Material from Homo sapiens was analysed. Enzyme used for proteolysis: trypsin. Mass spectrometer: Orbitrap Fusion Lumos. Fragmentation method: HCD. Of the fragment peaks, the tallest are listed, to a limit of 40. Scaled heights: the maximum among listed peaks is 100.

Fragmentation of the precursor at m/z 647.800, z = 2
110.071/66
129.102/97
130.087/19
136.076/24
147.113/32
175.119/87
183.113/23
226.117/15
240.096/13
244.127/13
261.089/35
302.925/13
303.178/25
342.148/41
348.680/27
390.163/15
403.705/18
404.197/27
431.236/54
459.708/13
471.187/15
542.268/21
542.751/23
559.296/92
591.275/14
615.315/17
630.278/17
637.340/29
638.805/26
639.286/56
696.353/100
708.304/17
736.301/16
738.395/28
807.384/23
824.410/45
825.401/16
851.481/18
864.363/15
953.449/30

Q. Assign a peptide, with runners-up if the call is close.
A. [Gln->pyro-Glu]-QVMEQHQQQR
P(correct): 99%

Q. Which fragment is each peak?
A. 696.35 = y5; 559.30 = y4; 175.12 = y1; 110.07 = H immonium; 639.29 = precursor-NH3^2; 431.24 = y3; 824.41 = y6; 342.15 = b3; 261.09 = internal-ME; 953.45 = y7; 404.20 = y6-NH3^2; 348.68 = y5^2; 638.81 = precursor-H2O^2; 303.18 = y2; 183.11 = a2; 542.75 = y8^2; 807.38 = y6-NH3; 542.27 = y4-NH3; 736.30 = b6; 864.36 = b7; 471.19 = b4

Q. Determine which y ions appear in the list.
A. y1, y2, y3, y4, y5, y6, y7 and y8.

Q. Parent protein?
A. Ena/VASP-like protein (EVL, Q9UI08), residues 140 to 149.